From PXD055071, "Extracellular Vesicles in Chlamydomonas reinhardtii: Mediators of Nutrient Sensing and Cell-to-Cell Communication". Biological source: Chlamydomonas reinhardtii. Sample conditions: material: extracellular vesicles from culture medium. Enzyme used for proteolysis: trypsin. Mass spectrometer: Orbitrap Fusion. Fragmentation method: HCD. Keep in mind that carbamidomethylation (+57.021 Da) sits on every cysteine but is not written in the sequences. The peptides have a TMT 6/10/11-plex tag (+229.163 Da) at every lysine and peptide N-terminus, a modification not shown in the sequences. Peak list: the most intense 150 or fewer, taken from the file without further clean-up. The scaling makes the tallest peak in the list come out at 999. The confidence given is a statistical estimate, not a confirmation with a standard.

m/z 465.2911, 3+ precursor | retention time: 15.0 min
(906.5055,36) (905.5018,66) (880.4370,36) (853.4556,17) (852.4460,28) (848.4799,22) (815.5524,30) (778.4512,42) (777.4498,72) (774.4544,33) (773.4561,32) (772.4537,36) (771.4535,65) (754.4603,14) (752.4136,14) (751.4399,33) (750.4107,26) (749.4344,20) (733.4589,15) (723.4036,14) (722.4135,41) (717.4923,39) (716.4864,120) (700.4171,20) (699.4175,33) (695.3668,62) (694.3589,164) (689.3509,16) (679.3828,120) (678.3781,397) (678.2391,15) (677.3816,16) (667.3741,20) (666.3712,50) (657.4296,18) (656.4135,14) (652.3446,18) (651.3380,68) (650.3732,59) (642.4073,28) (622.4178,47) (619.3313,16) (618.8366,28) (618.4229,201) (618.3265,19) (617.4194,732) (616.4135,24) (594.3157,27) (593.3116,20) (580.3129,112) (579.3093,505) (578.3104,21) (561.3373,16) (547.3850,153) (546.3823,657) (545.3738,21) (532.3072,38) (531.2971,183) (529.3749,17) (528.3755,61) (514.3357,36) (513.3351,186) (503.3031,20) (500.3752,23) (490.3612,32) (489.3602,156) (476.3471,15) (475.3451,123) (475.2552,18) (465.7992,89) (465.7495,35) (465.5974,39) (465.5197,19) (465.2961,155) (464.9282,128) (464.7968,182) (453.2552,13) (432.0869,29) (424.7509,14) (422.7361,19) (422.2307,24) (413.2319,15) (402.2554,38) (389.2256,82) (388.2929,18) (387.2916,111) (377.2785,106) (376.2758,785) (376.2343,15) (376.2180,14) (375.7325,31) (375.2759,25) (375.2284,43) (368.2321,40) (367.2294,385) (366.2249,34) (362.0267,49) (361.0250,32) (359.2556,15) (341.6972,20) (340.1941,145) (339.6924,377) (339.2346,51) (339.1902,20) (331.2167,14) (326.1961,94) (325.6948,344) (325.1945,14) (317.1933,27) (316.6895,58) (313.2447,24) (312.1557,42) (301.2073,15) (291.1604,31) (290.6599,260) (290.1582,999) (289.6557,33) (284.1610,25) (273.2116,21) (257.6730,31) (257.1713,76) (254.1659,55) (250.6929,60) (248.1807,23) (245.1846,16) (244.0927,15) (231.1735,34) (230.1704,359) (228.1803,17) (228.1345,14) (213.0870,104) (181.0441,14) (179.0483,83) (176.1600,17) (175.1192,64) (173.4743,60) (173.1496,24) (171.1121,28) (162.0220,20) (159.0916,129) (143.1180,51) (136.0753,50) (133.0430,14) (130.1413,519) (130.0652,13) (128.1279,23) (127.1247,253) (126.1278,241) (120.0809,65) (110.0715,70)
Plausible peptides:
1. HPDVVAGIK [almost certain]
Modified residues: only the fixed ones; Formula: C58[13C]8H110N14[15N]2O16; Matched intensity: 64%; Bond coverage: 7 of 8; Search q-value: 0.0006; Protein match: EF-hand domain-containing protein (CHLRE_03g197500v5, A0A2K3DYQ5); Residues: 259-267; Taxon: Chlamydomonas reinhardtii; Precursor neutral mass: 1392.851 Da; Stretches of unproven order: P2-D3
What each peak is:
mz,ion
290.1582,b3^2+
376.2758,y1
617.4194,y4
546.3823,y3
130.1413,tag reporter
579.3093,b3
678.3781,b4
367.2294,b1
339.6924,b4^2+
230.1704,intact tag
290.6599,b3^2+ iso1
127.1247,tag reporter
126.1278,tag reporter
618.4229,y4 iso1
489.3602,y2
547.3850,y3 iso1
340.1941,b4^2+ iso1
716.4864,y5
679.3828,b4 iso1
580.3129,b3 iso1
377.2785,y1 iso1
213.0870,internal PD
389.2256,b5^2+
777.4498,b5
110.0715,immonium H
905.5018,b7
143.1180,internal VA-CO
339.2346,a1
312.1557,internal PDV
778.4512,b5 iso1
368.2321,b1 iso1
717.4923,y5 iso1
906.5055,b7 iso1
231.1735,intact tag iso1
490.3612,y2 iso1
291.1604,b3^2+ iso2
815.5524,y6
171.1121,internal VA
128.1279,tag reporter
848.4799,b6
245.1846,y2^2+
228.1345,internal VAG
453.2552,b7^2+
Probably mixed in: ATEYWHK (3+), giving b2 402.2554, y2 513.3351, b3 531.2971, b4 694.3589, y3 699.4175, b5 880.4370